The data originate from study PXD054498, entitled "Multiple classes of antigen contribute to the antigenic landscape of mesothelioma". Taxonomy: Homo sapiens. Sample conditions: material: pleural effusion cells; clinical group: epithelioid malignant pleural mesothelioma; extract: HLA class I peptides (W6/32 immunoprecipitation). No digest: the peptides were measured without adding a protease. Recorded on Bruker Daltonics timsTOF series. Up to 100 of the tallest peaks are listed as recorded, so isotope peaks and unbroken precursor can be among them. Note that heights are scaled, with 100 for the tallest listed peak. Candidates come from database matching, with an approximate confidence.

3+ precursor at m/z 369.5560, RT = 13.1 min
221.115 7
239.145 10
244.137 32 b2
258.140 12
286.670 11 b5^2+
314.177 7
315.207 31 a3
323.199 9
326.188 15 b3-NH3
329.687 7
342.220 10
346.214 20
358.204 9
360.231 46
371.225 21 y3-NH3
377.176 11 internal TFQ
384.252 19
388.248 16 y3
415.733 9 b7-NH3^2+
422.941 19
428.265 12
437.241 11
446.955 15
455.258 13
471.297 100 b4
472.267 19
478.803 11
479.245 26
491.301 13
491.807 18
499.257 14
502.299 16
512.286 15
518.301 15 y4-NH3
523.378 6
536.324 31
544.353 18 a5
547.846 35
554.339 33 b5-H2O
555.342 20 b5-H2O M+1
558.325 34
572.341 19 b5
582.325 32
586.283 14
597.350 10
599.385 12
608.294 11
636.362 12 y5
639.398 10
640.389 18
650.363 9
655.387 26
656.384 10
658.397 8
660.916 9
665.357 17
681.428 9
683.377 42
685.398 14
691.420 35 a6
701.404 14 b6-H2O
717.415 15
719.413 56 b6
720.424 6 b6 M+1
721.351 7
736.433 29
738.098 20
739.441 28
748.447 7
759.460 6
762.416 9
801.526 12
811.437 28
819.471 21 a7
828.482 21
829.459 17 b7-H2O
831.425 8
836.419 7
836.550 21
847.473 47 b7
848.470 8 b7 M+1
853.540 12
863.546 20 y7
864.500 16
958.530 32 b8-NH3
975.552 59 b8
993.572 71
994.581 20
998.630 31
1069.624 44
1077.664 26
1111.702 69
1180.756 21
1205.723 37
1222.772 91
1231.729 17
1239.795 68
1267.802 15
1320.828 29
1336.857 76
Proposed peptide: SRVKTFQKL (confidence 0.98)
Modifications: none
Chemical formula: C50H87N15O13
Organism: Homo sapiens
Measured neutral mass: 1105.646 Da
Residues whose order the peaks leave open: S1-R2, V3-K4